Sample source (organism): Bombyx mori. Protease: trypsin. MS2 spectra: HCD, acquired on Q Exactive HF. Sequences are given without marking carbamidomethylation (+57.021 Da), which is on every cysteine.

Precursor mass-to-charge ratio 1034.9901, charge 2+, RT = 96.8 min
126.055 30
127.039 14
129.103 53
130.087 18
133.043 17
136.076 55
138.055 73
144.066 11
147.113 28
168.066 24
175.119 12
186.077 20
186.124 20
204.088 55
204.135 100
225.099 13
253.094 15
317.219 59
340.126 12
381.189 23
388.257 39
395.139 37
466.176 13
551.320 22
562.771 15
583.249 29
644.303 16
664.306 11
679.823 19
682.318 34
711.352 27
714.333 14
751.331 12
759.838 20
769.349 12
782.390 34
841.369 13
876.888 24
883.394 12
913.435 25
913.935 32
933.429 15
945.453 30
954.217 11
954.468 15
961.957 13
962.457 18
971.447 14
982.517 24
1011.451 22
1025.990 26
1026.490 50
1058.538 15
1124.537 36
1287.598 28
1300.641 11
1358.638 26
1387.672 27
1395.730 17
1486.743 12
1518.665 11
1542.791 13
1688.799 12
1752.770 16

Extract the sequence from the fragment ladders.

Neutral mass 2067.966 Da (precursor m/z 1034.9901, 2+).

y ions, from the C-terminus, starting at water plus a proton (19.018):
y1 147.113: +128.095 = K
y2 204.135: +57.022 = G
y3 317.219: +113.084 = L/I
y4 388.257: +71.038 = A
y5 551.320: +163.063 = Y
y6 711.352: +160.032 = C(+57.02)
y7 782.390: +71.038 = A
y8 945.453: +163.063 = Y
y9 1058.538: +113.085 = L/I
y11 1300.641: +242.103 = a gap, perhaps N + Q
y12 1387.672: +87.031 = S
y13 1486.743: +99.071 = V
y15 1688.799: +202.056 = a gap, perhaps D + S
Mass difference, last y ion to MH+: 380.17 = a gap (residues unknown)

Starting from a proton (1.007), the b series reads from the N-terminus:
b ion 381.189: +380.182 = a gap (residues unknown)
b ion 583.249: +202.060 = a gap, perhaps A + M, or D + S
b ion 682.318: +99.069 = V
b ion 769.349: +87.031 = S
b ion 883.394: +114.045 = N
b ion 1011.451: +128.057 = Q
b ion 1124.537: +113.086 = L/I
b ion 1287.598: +163.061 = Y
b ion 1358.638: +71.040 = A
b ion 1518.665: +160.027 = C(+57.02)
b ion 1752.770: +234.105 = a gap, perhaps A + Y, or F + S, or H + P
The last b ion falls 298.19 short of MH+ minus water, which corresponds to a gap (residues unknown)

Together the steps give <380.182><202.060>VSNQLYACYALGK, with each open stretch written as its mass. Each L may be isoleucine.

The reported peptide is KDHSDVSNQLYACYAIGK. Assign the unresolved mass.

380.182 Da is KDH, whose residues add up to 380.181.
202.060 Da is SD, whose residues add up to 202.059.
The whole peptide comes to 2067.968 Da, against 2067.966 measured.

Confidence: 0.99
Peak assignments: 147.113 = y1, 204.135 = y2, 317.219 = y3, 388.257 = y4, 551.320 = y5, 711.352 = y6, 782.390 = y7, 945.453 = y8, 1058.538 = y9, 1300.641 = y11, 1387.672 = y12, 1486.743 = y13, 1688.799 = y15, 913.435 = y16 2+, 381.189 = b3, 583.249 = b5, 682.318 = b6, 769.349 = b7, 883.394 = b8, 1011.451 = b9, 1124.537 = b10, 562.771 = b10 2+, 1287.598 = b11, 644.303 = b11 2+, 1358.638 = b12, 679.823 = b12 2+, 1518.665 = b13, 759.838 = b13 2+, 841.369 = b14 2+, 1752.770 = b15, 876.888 = b15 2+, 933.429 = b16 2+, 129.103 = y1-H2O, 130.087 = y1-NH3, 186.124 = y2-H2O, 664.306 = b6-H2O, 1025.990 = precursor-H2O 2+, 1026.490 = precursor-NH3 2+, 225.099 = HS internal, 253.094 = DH internal, 340.126 = DHS internal, 395.139 = YAC internal, 466.176 = ACYA internal, 133.043 = immonium C(cam), 136.076 = immonium Y, 913.935 = y16 2+ isotope